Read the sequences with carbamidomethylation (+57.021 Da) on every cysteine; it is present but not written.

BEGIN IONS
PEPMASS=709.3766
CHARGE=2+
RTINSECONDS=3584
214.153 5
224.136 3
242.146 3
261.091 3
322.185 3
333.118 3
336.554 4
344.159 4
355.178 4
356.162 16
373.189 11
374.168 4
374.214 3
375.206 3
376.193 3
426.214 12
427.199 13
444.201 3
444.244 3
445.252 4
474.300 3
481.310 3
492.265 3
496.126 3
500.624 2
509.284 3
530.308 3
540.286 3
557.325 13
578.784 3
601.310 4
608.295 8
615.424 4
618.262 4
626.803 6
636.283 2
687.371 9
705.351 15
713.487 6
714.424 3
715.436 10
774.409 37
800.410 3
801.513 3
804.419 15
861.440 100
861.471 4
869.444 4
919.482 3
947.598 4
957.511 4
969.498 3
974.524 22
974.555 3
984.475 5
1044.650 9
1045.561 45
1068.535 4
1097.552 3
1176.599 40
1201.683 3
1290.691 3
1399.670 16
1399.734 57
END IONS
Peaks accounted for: 374.214 [y3]; 445.252 [y4]; 687.371 [y6]; 774.409 [y7]; 861.440 [y8]; 974.524 [y9]; 1045.561 [y10]; 1176.599 [y11]; 373.189 [b3]; 224.136 [b2-H2O]; 355.178 [b3-H2O]; 356.162 [b3-NH3]; 426.214 [b4-H2O]; 427.199 [b4-NH3]; 540.286 [b5-NH3]; 214.153 [a2]
Candidate: QLMALSSELAQAR
Est. probability: 99%
Modifications: none | Elemental formula: C59H104N18O20S | Theoretical neutral mass: 1416.7395 Da | Backbone bonds with an ion: 8 of 12 | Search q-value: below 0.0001

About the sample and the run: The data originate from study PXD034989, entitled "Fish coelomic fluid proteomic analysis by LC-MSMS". The peptides come from proteins digested with trypsin. Mass spectrometer: timsTOF Pro.